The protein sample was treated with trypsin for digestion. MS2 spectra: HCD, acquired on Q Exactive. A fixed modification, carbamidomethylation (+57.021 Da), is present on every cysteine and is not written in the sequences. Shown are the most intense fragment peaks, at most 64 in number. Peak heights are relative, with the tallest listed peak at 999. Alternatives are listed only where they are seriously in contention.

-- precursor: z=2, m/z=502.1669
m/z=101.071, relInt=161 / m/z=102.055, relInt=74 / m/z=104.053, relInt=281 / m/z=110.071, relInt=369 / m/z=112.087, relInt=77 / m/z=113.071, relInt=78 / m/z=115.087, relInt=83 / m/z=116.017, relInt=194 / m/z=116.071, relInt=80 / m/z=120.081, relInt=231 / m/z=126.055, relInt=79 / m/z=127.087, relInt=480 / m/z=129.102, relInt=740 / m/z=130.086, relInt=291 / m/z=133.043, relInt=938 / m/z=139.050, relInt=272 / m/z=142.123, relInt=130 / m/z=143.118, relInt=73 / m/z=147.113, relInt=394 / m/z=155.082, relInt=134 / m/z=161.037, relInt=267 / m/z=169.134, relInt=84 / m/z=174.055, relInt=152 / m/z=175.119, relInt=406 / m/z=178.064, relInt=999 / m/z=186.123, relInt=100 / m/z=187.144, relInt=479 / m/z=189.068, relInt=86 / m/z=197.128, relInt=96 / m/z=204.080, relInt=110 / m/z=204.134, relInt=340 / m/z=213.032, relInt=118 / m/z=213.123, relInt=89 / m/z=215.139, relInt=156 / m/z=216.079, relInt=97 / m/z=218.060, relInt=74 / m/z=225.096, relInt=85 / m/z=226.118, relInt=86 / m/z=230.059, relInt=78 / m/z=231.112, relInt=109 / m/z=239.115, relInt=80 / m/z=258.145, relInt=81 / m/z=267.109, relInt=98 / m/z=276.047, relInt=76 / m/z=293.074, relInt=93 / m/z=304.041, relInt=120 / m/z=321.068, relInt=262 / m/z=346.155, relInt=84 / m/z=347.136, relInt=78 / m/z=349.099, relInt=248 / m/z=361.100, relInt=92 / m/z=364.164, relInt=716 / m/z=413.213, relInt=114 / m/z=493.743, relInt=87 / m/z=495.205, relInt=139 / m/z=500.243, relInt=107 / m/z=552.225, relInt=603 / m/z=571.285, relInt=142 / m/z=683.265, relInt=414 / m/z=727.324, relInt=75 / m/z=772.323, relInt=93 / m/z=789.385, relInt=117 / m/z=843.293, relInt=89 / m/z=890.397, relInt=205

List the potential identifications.
#1 CCMGMCGK 0.99

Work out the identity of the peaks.
133.04 [a(1)]; 129.10 [y(1)-H2O]; 364.16 [y(3)]; 552.23 [y(5)]; 683.27 [y(6)]; 147.11 [y(1)]; 204.13 [y(2)]; 130.09 [y(1)-NH3]; 104.05 [immonium M]; 321.07 [b(2)]; 349.10 [internal CMG]; 495.21 [y(4)]; 186.12 [y(2)-H2O]; 293.07 [a(2)]; 843.29 [y(7)]; 346.16 [y(3)-H2O]; 347.14 [y(3)-NH3]

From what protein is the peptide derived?
Antileukoproteinase (SLPI, P03973, Homo sapiens), residues 117 to 124.

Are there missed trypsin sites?
Count: 0.

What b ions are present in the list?
b2.